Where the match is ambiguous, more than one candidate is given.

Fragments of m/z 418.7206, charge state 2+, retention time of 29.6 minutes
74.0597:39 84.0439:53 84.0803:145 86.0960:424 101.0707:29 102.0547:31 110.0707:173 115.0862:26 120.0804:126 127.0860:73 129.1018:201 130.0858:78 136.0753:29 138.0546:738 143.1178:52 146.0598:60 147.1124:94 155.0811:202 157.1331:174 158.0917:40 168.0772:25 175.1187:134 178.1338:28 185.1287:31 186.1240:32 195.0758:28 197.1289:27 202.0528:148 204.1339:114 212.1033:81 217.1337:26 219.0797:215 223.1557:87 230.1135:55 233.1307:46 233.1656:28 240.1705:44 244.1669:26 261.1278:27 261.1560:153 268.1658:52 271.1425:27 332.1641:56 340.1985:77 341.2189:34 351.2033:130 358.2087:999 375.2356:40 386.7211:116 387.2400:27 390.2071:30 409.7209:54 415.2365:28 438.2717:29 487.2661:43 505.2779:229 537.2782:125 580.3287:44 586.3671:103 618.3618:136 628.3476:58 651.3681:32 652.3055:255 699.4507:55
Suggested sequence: AM(+15.99)LFPGGK
How sure: 99%
Share of listed intensity explained: 51%
Backbone bonds with an ion: 6 of 7
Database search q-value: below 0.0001
Interpreted peaks:
y1	147.1124
y2	204.1339
y3	261.1560
y4	358.2087
y5	505.2779
y6	618.3618
b2	219.0797
b3	332.1641
y1-H2O	129.1018
y1-NH3	130.0858
y2-H2O	186.1240
y4-H2O	340.1985
b2-CH4SO	155.0811
b3-CH4SO	268.1658
b4-CH4SO	415.2365
precursor-CH4SO 2+	386.7211
internal-PGG	212.1033
K-NH3 immonium	84.0803
L/I immonium	86.0960
F immonium	120.0804

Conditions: The origin of the sample is Toxoplasma gondii ME49. Sample conditions: strain: ME49; extract: in-gel tryptic digest. Proteolysis was carried out with trypsin. MS/MS acquired on Orbitrap Eclipse.